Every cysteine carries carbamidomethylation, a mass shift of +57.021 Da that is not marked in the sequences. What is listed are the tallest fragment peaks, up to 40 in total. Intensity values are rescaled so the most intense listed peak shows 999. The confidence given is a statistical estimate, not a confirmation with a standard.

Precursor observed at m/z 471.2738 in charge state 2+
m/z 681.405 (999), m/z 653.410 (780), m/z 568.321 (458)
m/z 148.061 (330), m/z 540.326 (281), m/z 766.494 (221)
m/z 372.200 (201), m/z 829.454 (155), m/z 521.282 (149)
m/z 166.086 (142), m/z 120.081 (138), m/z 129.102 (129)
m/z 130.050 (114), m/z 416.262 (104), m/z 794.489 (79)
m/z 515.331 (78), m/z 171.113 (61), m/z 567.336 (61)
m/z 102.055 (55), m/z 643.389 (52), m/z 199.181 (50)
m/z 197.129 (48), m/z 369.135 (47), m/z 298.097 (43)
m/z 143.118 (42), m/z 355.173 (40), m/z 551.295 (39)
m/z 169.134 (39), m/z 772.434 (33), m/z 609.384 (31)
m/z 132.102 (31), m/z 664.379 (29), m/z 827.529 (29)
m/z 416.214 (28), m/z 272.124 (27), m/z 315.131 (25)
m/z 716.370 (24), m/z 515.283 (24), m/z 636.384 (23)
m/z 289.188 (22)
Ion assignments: 681.41 (b6), 653.41 (a6), 568.32 (b5), 148.06 (y1), 540.33 (a5), 766.49 (a7), 372.20 (b3), 130.05 (y1-H2O), 794.49 (b7), 102.06 (imm(E)), 197.13 (int PV), 355.17 (b3-NH3), 551.30 (b5-NH3), 169.13 (int PV-CO), 664.38 (b6-NH3)
Interpretation: TNRPVLIE 0.99
Monoisotopic mass: 940.5342 Da
Precursor error: -1.2 ppm
Bond coverage: 4 of 7
From protein: 2-oxoisovalerate dehydrogenase subunit alpha, mitochondrial (bckd-1A, O45924)
Protein positions: 303-310
Taxon: Caenorhabditis elegans
Order not fixed by the main ion series: T1-R3, P4-V5

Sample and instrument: Source species: Caenorhabditis elegans. Meiotic nuclei isolated from young adults; anti-HA immunoprecipitation of SYP-4::HA, SDS-PAGE, in-gel trypsin or chymotrypsin digestion; nanoLC C18 (HSS T3) coupled to Orbitrap Fusion Lumos, positive mode, data-dependent MS/MS; Mascot search with phospho (STY). Recorded for this sample: strain: syp-4::ha(ie29); gfp::cosa-1(meIs8); genotype: HA-tagged SYP-4, GFP-tagged COSA-1; material: meiotic nuclei from germline; time: young adult (48 hours after L1); medium: peptone-enriched nematode growth medium with E. coli OP50; treatment: bait: anti-HA antibody (SYP-4::HA); extract: anti-HA immunoprecipitation, in-gel digestion. For digestion, chymotrypsin was used.